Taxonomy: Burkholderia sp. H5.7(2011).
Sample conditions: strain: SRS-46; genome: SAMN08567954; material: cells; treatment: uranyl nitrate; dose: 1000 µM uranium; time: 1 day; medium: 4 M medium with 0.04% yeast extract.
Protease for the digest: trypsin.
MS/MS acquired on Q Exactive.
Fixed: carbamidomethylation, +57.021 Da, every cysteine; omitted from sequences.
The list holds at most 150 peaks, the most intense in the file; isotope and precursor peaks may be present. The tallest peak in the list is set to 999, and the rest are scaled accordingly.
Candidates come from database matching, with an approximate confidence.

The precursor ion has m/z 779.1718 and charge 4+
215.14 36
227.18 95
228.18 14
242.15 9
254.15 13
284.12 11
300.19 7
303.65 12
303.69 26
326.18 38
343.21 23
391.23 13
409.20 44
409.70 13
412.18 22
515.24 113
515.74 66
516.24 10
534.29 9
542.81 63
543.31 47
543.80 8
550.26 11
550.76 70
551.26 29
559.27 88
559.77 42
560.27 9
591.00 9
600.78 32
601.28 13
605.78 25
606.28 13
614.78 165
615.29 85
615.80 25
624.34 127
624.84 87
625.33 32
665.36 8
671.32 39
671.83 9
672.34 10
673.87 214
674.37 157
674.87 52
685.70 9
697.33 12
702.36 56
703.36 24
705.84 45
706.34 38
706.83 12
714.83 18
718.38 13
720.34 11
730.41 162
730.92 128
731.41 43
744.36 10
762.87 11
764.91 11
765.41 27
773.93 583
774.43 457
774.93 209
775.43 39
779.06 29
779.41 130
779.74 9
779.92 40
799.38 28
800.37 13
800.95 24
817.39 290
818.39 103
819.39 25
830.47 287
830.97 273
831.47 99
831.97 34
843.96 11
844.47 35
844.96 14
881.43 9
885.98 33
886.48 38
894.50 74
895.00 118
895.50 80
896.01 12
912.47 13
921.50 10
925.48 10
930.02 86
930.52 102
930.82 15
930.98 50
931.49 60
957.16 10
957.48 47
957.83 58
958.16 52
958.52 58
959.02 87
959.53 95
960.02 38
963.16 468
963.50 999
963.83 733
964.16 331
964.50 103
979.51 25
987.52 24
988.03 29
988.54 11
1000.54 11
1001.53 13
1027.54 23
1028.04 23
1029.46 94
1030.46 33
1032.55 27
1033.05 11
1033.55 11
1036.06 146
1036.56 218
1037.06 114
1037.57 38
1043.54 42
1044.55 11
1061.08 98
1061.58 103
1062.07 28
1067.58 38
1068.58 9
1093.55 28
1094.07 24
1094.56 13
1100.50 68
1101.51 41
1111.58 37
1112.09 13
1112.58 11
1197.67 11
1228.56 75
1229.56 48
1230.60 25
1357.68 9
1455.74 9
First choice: LLPGYRIDDPDAQLSLVYPNRQFVPAR
How sure: 0.99
Modifications: none
Calculated monoisotopic mass: 3112.6458 Da
Intensity explained: 67%
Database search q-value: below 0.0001
Measured neutral mass: 3112.658 Da
Residues whose order the peaks leave open: G4-D9, P19-V24, P25-R27
Marked peaks: b2 at 227.18 | b2 M+1 at 228.18 | internal QL at 242.15 | internal PDA at 284.12 | internal SLV at 300.19 | y3-NH3 at 326.18 | y3 at 343.21 | internal PDAQ at 412.18 | y9-NH3++ at 534.29 | y9++ at 542.81 | y9++ M+1 at 543.31 | y10++ at 624.34 | y10++ M+1 at 624.84 | y10++ M+2 at 625.33 | y11-NH3++ at 665.36 | y11++ at 673.87 | y11++ M+1 at 674.37 | y11++ M+2 at 674.87 | internal PGYRID at 702.36 | internal PGYRID M+1 at 703.36 | y12++ at 730.41 | y12++ M+1 at 730.92 | y12++ M+2 at 731.41 | y13-H2O++ at 764.91 | y13-NH3++ at 765.41 | y13++ at 773.93 | y13++ M+1 at 774.43 | y13++ M+2 at 774.93 | y13++ M+3 at 775.43 | y14++ at 830.47 | y14++ M+1 at 830.97 | y14++ M+2 at 831.47 | y14++ M+3 at 831.97 | y15-NH3++ at 885.98 | y15-NH3++ M+1 at 886.48 | y15++ at 894.50 | y15++ M+1 at 895.00 | y15++ M+2 at 895.50 | y15++ M+3 at 896.01 | y16-NH3++ at 921.50 | b17-NH3++ at 925.48 | y16++ at 930.02 | y16++ M+1 at 930.52 | y24+++ at 930.82 | y25+++ at 963.16 | y25+++ M+1 at 963.50 | y25+++ M+2 at 963.83 | y25+++ M+3 at 964.16 | y17++ at 987.52 | y18-NH3++ at 1027.54 | y18-NH3++ M+1 at 1028.04 | y18++ at 1036.06 | y18++ M+1 at 1036.56 | y18++ M+2 at 1037.06 | y18++ M+3 at 1037.57 | b9 at 1043.54 | b9 M+1 at 1044.55 | y9-NH3 at 1067.58 | y9-NH3 M+1 at 1068.58